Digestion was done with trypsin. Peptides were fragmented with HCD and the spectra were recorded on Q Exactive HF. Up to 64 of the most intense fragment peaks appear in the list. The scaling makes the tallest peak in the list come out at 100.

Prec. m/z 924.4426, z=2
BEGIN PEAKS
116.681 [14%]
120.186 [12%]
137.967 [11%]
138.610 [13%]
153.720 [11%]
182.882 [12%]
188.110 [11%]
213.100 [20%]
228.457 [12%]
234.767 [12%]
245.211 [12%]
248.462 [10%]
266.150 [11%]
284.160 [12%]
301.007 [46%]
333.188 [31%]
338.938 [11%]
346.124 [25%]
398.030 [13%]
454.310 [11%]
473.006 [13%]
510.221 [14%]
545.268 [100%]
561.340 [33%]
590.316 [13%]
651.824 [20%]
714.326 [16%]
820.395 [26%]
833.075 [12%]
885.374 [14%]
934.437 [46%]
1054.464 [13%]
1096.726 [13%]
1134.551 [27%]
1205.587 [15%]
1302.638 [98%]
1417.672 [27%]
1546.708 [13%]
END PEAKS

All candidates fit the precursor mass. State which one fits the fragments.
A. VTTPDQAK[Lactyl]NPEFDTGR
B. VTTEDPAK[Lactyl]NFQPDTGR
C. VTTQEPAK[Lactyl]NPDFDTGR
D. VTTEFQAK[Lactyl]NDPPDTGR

Best fit: B

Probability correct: 90%
Ion assignments: {"284.16": "b3-H2O", "333.19": "y3", "346.12": "int(TED)", "545.27": "y5", "651.82": "y11 2+", "714.33": "b7", "820.40": "y7", "934.44": "y8", "1134.55": "y9", "1205.59": "y10", "1302.64": "y11", "1417.67": "y12", "1546.71": "y13"}